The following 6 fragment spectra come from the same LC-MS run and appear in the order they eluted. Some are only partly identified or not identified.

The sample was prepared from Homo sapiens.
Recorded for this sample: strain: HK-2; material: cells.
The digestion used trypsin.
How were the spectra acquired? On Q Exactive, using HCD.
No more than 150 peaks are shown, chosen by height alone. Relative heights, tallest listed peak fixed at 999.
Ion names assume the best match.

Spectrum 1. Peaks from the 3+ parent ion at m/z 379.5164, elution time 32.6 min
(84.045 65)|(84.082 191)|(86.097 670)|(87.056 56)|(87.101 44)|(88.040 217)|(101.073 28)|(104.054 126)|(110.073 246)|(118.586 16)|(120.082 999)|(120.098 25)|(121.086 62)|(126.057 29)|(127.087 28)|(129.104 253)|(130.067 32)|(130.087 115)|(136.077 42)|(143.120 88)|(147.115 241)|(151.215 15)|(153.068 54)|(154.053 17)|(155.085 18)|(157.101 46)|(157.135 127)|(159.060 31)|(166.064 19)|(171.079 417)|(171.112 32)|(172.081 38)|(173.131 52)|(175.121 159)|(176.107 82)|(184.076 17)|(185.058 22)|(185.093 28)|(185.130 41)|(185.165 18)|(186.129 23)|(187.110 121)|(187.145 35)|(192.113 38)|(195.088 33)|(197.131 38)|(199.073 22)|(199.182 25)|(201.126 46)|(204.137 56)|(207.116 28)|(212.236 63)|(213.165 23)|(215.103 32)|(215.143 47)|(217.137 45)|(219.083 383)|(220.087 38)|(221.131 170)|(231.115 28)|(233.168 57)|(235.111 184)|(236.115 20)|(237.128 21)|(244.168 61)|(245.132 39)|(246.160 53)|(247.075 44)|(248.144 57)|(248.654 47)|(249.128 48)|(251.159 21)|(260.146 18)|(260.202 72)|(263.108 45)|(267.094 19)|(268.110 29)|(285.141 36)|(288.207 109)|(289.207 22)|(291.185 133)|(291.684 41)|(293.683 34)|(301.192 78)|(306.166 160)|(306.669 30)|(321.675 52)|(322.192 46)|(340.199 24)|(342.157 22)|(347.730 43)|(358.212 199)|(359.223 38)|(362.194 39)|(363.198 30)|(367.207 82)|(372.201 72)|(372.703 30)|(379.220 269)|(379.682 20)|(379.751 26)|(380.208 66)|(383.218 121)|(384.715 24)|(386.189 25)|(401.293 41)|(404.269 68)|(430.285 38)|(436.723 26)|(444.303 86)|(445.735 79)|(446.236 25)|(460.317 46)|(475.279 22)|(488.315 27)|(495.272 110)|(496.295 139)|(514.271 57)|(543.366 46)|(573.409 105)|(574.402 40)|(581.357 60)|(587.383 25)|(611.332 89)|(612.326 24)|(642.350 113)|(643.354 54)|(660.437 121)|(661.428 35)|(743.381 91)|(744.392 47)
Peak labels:
immonium K-NH3 84.082
a1 88.040
immonium M 104.054
immonium H 110.073
immonium F 120.082
immonium F isotope 121.086
y1-H2O 129.104
y1-NH3 130.087
y1 147.115
y2-NH3 187.110
y2 204.137
a2 219.083
a2 isotope 220.087
b2 247.075
y5 2+ 248.144
y3 301.192
y6 2+ 321.675
y4-H2O 340.199
y4 358.212
y7 2+ 372.201
y7 2+ isotope 372.703
int TFH 386.189
y8-H2O 2+ 436.723
y8 2+ 445.735
y8 2+ isotope 446.236
y5 495.272
y6 642.350
y6 isotope 643.354
y7 743.381
Assignment: DMFTFHGPGK
Probability correct: 99%
Not ruled out: none found
Elemental formula: C52H73N13O14S | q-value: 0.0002 | Precursor neutral mass: 1135.527 Da | Stretches of unproven order: D1-M2

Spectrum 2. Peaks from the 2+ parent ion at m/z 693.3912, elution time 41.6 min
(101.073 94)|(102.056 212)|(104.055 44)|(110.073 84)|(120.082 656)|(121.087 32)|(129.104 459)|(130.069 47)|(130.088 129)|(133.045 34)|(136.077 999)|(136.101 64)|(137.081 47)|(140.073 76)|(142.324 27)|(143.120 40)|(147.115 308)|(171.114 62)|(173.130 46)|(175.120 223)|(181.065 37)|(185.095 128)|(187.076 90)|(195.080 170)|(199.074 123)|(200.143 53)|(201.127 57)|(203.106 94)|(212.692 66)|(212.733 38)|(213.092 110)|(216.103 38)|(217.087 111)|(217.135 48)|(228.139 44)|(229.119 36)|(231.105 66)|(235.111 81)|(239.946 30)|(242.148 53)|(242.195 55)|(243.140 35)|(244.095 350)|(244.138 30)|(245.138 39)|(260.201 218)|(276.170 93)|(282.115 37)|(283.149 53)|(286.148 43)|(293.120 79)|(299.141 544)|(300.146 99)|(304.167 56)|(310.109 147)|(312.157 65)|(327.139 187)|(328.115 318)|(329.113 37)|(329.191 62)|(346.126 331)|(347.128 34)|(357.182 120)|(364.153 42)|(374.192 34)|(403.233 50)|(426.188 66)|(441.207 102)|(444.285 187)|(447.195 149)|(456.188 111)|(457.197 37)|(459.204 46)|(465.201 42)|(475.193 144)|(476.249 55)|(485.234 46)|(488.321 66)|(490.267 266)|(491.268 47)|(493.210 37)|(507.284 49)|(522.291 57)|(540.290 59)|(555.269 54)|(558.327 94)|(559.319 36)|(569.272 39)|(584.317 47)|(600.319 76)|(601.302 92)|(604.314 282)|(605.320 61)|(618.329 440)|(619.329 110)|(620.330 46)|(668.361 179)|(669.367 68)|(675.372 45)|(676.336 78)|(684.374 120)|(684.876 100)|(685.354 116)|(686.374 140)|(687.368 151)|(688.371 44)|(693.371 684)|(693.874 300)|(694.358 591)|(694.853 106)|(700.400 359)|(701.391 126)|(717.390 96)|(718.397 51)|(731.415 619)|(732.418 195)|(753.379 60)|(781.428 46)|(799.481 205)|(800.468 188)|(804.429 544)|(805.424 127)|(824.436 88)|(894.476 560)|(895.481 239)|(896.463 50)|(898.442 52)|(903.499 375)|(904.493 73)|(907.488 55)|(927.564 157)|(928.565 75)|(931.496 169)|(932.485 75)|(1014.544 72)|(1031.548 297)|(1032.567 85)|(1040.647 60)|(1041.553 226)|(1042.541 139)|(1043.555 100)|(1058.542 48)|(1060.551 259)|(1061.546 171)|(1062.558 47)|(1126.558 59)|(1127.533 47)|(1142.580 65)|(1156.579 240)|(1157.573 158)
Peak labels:
a1 102.056
y1-H2O 129.104
y1-NH3 130.088
y1 147.115
b2-H2O 199.074
b2 217.087
y2 260.201
b3-H2O 328.115
b3 346.126
b3 isotope 347.128
b4-H2O 441.207
b4 459.204
y4 488.321
b9-H2O 2+ 490.267
b10-NH3 2+ 555.269
b6-H2O 668.361
b6-H2O isotope 669.367
prec-H2O 2+ 684.374
prec-H2O 2+ isotope 684.876
b6 686.374
y6 700.400
b8 898.442
y8 927.564
y8 isotope 928.565
y9 1040.647
b10 1126.558
Assignment: ESEIKVPDVELK
Probability correct: 99%
Not ruled out: none found
Elemental formula: C61H104N14O22 | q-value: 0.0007 | Precursor neutral mass: 1384.768 Da | Stretches of unproven order: E1-S2, K5-V6, P7-D8, V9-E10

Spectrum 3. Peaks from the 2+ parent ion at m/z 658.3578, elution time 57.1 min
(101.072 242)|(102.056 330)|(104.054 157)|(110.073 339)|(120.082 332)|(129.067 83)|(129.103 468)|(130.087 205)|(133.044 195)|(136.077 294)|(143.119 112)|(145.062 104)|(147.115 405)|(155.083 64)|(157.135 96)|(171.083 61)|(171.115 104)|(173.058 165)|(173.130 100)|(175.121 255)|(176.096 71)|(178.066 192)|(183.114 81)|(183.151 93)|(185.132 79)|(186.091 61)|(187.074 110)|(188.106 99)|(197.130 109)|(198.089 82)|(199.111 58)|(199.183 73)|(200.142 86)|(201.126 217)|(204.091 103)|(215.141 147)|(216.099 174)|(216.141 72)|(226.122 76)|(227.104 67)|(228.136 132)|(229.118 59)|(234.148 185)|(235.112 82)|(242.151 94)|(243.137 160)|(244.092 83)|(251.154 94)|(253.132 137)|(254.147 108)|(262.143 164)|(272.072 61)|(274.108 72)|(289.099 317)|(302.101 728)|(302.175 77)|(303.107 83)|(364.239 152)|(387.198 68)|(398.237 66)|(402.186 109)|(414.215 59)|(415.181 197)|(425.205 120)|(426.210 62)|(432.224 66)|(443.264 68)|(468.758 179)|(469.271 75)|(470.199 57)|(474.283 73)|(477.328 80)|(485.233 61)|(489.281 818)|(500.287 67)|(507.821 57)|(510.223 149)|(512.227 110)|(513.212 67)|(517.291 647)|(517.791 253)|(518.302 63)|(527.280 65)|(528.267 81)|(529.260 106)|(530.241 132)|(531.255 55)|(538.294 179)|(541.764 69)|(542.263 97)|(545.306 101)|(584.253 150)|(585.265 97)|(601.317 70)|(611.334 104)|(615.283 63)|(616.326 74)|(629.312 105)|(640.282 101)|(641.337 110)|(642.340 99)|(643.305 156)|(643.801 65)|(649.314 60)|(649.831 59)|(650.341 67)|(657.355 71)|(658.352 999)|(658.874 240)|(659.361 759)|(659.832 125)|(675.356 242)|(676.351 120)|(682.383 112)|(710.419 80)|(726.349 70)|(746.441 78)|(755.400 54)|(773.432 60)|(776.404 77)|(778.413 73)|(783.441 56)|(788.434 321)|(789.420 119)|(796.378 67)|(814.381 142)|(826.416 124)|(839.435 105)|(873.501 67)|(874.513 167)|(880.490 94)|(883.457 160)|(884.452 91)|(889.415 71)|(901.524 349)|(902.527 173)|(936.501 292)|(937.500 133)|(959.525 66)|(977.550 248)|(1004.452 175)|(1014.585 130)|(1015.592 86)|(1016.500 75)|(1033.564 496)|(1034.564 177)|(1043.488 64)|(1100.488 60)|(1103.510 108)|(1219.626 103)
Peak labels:
immonium E 102.056
immonium H 110.073
y1-H2O 129.103
y1-NH3 130.087
immonium Y 136.077
a2 145.062
y1 147.115
b2 173.058
y2 262.143
a3 274.108
b3 302.101
b3 isotope 303.107
int ILH 364.239
int HLY 414.215
b4 415.181
y3 425.205
y3 isotope 426.210
b5 528.267
y4 538.294
prec-NH3 2+ 649.831
prec 2+ 658.352
y5 675.356
b7 778.413
y6 788.434
b8-H2O 873.501
y7 901.524
y7 isotope 902.527
y8 1014.585
y8 isotope 1015.592
Assignment: DGEIILHLYDK
Probability correct: 99%
Not ruled out: none found
Elemental formula: C60H94N14O19 | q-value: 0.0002 | Precursor neutral mass: 1314.701 Da | Stretches of unproven order: D1-G2

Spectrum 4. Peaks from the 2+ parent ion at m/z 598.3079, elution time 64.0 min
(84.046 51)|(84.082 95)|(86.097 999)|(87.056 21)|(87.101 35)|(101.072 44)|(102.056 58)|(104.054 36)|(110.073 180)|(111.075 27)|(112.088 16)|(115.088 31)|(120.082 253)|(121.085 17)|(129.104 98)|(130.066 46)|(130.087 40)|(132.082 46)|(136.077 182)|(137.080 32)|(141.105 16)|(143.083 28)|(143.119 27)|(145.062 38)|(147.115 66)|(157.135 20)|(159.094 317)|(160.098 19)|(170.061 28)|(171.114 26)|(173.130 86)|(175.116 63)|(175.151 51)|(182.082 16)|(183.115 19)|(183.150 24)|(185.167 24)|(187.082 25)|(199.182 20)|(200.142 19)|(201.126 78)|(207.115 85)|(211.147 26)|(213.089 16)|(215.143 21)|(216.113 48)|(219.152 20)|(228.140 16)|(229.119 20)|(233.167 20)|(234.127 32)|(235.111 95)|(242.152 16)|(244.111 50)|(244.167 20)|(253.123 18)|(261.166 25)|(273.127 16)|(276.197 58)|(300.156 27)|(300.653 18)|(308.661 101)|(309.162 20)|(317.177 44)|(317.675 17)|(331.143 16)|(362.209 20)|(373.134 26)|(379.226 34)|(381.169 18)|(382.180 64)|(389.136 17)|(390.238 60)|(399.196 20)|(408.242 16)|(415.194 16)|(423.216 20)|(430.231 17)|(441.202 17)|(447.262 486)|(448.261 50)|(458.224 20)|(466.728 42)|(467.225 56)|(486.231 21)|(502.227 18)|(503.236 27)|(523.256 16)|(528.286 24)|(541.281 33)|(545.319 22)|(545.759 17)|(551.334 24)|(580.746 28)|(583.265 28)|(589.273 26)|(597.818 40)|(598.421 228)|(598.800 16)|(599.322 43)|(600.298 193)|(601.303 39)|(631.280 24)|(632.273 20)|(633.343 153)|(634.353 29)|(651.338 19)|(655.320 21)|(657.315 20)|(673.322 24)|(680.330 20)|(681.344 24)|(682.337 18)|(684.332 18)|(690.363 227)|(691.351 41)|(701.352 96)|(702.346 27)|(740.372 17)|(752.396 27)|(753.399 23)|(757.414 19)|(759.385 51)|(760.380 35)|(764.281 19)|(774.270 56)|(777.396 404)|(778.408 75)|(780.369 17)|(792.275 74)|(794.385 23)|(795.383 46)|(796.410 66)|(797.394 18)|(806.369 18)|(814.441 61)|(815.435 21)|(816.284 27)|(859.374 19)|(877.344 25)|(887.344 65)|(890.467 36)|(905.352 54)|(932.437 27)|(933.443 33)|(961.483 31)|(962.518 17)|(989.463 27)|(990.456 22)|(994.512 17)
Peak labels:
immonium L/I 86.097
immonium L/I isotope 87.101
immonium R-NH3 112.088
immonium F 120.082
immonium F isotope 121.085
y1 175.116
a2 207.115
b2 235.111
y5 2+ 300.653
int FLT 362.209
b3 382.180
y7-NH3 2+ 399.196
y4 503.236
y5-NH3 583.265
y5 600.298
y5 isotope 601.303
y6-NH3 684.332
y6 701.352
y7-H2O 796.410
y7-NH3 797.394
y7 814.441
b8-H2O 932.437
y8 961.483
Assignment: SFFLTPPC[Carbamidomethyl]AR
Probability correct: 50%
Not ruled out: none found
Precursor neutral mass: 1194.601 Da

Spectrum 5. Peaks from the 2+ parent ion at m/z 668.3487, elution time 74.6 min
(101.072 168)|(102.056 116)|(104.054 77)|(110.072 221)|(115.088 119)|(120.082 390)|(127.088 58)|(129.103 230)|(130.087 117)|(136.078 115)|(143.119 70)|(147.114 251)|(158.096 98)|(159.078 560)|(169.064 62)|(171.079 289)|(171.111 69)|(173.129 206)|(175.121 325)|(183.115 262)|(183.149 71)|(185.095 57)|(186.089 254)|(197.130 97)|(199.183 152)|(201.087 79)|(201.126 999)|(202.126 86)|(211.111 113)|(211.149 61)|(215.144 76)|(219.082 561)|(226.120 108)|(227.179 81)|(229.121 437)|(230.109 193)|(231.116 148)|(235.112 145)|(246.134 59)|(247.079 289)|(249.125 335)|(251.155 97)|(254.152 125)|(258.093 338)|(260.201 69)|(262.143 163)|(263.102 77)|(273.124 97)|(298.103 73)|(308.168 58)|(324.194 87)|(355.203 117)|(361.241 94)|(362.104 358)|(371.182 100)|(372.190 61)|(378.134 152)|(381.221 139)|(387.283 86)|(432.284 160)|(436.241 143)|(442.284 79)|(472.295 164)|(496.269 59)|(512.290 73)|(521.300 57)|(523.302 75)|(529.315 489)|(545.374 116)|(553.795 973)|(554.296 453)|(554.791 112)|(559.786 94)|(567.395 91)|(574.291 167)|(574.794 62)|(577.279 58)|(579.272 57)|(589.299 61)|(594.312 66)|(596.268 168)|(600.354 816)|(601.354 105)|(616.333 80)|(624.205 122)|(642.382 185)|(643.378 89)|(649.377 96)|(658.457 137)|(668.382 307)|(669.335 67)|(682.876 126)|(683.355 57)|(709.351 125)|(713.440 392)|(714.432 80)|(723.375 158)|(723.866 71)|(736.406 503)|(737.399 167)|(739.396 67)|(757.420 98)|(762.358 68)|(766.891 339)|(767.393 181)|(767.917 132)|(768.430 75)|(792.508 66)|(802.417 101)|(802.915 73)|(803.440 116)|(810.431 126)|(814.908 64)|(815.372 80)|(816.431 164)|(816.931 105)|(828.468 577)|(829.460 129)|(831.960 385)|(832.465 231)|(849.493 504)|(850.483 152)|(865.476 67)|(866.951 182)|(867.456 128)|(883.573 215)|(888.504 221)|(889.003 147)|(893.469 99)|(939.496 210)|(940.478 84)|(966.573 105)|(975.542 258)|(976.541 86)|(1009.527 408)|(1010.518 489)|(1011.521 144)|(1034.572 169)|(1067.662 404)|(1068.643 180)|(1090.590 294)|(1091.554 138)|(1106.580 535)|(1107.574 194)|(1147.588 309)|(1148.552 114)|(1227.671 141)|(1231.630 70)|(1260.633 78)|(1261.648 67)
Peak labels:
immonium F 120.082
y1-NH3 158.096
b2 159.078
y1 175.121
y3 387.283
y8-H2O 2+ 496.269
y9 2+ 553.795
y9 2+ isotope 554.296
y5 649.377
y6 736.406
y7 849.493
y8 1009.527
y9 1106.580
Assignment: TGAPC[Carbamidomethyl]LSFDIVR
Probability correct: 99%
Not ruled out: none found
Elemental formula: C58H94N16O18S | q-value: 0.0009 | Precursor neutral mass: 1334.683 Da | Stretches of unproven order: T1-G2, F8-D9, I10-V11

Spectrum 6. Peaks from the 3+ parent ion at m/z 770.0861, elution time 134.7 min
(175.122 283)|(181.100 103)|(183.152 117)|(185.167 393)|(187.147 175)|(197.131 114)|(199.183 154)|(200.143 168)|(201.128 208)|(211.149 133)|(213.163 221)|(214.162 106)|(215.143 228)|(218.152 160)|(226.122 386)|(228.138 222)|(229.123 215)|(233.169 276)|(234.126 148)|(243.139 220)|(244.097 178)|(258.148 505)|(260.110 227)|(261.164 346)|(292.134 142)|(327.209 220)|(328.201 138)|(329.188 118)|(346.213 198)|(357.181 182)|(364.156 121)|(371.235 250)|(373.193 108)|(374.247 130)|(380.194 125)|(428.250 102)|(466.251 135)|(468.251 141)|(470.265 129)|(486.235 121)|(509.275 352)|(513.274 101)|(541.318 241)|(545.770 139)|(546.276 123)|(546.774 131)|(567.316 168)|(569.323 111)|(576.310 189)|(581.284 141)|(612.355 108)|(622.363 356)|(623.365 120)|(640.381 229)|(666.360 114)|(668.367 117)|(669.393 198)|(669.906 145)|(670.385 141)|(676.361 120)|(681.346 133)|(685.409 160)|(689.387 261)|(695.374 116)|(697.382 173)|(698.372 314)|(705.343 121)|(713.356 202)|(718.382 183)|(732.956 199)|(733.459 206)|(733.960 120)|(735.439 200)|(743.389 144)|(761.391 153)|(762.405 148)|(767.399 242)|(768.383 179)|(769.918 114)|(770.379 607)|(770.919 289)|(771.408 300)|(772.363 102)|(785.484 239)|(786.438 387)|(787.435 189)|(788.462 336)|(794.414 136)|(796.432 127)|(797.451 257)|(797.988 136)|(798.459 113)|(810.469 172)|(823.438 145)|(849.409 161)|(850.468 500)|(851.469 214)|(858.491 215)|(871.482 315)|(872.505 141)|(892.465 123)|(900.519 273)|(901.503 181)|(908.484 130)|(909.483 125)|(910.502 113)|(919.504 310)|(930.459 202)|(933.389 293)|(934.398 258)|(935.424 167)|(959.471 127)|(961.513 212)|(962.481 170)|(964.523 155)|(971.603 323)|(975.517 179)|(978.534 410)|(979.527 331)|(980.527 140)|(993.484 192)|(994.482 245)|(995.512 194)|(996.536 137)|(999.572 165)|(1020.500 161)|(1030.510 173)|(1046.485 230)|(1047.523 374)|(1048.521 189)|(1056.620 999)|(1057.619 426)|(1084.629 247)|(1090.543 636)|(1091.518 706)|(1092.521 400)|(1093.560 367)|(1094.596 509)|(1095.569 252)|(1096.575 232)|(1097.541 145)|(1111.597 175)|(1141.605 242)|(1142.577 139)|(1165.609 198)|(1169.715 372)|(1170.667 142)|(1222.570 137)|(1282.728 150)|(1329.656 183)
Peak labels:
a2 185.167
y2-H2O 200.143
y2-NH3 201.128
b2 213.163
y2 218.152
b3 327.209
y3-H2O 328.201
y3-NH3 329.188
y3 346.213
y4 509.275
y5 622.363
y5 isotope 623.365
a6 670.385
b6-NH3 681.346
b6 698.372
y6 735.439
y7 850.468
y7 isotope 851.469
y8-NH3 961.513
y8 978.534
y9 1141.605
y11 1329.656
Assignment: LVNLEEPLASTYQDILYQAK
Probability correct: 99%
Not ruled out: none found
Elemental formula: C105H166N24O34 | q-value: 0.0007 | Precursor neutral mass: 2307.236 Da | Stretches of unproven order: L1-V2, L4-E6, P7-A9, S10-T11, A19-K20